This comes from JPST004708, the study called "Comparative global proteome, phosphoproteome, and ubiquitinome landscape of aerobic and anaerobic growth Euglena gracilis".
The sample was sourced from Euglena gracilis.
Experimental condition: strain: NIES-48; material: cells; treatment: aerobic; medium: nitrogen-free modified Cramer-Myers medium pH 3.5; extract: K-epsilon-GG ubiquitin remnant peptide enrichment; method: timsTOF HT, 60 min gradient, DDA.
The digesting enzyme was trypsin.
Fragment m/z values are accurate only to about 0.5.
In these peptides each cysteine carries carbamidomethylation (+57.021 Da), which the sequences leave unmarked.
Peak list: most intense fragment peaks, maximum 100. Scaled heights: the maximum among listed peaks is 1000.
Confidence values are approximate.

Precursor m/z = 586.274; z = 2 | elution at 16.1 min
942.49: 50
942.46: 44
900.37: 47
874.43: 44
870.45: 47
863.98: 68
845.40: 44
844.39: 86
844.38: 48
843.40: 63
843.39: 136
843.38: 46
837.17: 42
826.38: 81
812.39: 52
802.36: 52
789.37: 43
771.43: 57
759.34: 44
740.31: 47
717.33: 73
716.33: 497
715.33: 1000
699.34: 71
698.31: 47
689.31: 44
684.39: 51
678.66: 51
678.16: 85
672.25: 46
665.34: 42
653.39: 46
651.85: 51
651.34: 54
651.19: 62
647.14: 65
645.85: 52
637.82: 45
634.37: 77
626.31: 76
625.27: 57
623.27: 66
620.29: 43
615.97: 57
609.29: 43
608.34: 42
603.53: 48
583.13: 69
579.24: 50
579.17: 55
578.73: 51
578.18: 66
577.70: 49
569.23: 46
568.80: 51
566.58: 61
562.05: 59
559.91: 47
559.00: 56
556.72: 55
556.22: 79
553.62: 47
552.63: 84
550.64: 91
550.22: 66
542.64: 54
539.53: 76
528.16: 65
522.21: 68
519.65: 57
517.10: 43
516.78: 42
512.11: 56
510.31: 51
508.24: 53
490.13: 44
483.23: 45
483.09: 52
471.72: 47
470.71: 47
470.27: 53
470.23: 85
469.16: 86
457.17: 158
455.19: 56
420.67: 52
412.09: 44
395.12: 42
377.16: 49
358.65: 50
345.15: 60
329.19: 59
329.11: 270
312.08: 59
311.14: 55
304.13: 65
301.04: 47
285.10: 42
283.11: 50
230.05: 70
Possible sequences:
1) NDVQPWQER (0.98)
Theoretical neutral mass: 1170.5418 Da
From protein: Photosystem II CP43 reaction center protein (psbC, P05700)
Residues: 370-378
Order not shown by the fragments: N1-D2, P5-W6, E8-R9
Peak annotations:
ion	m/z
y2	304.13
y5	715.33
y6	843.39
y7	942.49
b2	230.05
b3	329.11
b4	457.17
b6	740.31
y5-NH3	698.31
y6-NH3	826.38
b3-H2O	311.14
b3-NH3	312.08
y5 iso1	716.33